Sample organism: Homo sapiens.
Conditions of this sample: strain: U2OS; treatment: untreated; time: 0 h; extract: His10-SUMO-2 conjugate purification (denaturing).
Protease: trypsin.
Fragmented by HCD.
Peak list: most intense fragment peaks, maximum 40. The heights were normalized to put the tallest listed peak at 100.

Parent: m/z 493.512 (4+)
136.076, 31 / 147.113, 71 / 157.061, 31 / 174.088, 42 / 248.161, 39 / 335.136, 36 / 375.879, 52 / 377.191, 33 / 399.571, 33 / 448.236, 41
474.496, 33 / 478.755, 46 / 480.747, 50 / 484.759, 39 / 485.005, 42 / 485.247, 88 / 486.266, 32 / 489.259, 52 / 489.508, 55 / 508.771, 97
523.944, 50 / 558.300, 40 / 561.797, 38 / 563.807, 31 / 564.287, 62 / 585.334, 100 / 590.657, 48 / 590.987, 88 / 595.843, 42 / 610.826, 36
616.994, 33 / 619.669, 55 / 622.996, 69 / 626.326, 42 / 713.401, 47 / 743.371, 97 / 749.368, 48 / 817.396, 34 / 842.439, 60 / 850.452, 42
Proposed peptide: NSSQRAHLVQHQSIHTK
How sure: 0.99
Chemical formula: C82H135N31O26
Calculated monoisotopic mass: 1970.0195 Da
Species: Homo sapiens
Precursor neutral mass: 1970.019 Da
Residues the ladder does not order: S3-H7, L8-Q10, S13-H15
Fragment matches: y5 at 585.334, y15^3 iso1 at 590.987, y1 at 147.113, y16^3 at 619.669, prec-NH3^4 iso1 at 489.508, prec-NH3^4 at 489.259, y8-H2O^2 at 480.747, y15^3 at 590.657, y6 at 713.401, y10^2 at 595.843, y7 at 850.452, a2 at 174.088, y2 at 248.161